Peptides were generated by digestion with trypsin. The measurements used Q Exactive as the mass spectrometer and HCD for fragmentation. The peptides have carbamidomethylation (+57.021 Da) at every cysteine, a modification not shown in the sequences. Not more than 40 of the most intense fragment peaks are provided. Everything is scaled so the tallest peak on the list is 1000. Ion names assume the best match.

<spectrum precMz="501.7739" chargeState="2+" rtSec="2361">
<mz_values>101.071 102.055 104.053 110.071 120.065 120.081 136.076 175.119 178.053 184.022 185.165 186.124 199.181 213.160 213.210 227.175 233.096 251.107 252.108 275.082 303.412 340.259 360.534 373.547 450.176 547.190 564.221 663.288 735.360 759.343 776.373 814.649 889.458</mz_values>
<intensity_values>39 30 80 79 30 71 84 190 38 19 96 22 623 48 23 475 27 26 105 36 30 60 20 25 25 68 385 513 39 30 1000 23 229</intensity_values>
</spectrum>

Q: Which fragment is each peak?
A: 776.373: y6+, 199.181: a2+, 663.288: y5+, 227.175: b2+, 564.221: y4+, 889.458: y7+, 175.119: y1+, 185.165: internal LV-CO, 547.190: y4-NH3+, 340.259: b3+, 213.160: internal LV, 275.082: internal NC, 759.343: y6-NH3+, 450.176: y3+

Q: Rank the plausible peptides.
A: ILLVNCDR
Chance of being right: 99%

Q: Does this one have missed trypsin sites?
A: No site was missed.